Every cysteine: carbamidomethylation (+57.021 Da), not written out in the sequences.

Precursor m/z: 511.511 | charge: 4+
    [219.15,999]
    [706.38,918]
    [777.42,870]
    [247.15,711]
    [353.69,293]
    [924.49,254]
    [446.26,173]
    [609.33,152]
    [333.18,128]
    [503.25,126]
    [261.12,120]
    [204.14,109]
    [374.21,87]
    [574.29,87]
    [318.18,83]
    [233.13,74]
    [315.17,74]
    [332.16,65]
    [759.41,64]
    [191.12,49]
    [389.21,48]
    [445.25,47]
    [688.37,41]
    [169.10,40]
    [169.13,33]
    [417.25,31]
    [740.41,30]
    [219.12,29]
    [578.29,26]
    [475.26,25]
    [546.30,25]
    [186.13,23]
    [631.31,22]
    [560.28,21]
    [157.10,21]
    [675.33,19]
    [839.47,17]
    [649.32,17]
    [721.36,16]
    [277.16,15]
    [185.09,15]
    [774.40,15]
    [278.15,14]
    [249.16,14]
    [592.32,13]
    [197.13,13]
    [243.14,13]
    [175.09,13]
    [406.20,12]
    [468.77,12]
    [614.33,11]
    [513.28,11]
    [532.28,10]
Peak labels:
- y(5)+, 513.28
- y(11)-NH3++, 578.29
- y(6)+, 614.33
- b(6)+, 675.33
- b(7)+, 774.40
Best match: VAYHFGVPVGAEW[+15.9949]TGTAHK [30%]; VAYHFGVP[+15.9949]VGAEWTGTAHK [10%]; none of these [60%]
The peaks do not settle the modification site.

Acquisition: The sample was prepared from Bombyx mori. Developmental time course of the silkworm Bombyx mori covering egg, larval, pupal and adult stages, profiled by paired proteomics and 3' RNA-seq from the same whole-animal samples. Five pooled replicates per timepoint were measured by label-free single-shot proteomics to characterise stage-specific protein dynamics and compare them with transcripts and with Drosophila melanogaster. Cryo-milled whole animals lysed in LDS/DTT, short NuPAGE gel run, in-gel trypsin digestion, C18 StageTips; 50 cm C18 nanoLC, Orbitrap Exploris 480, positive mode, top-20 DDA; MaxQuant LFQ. Sample details: material: whole animal; time: egg, freshly laid (white); stage: egg. Proteins were cut into peptides with trypsin. The measurements used Orbitrap Exploris 480 as the mass spectrometer and HCD for fragmentation.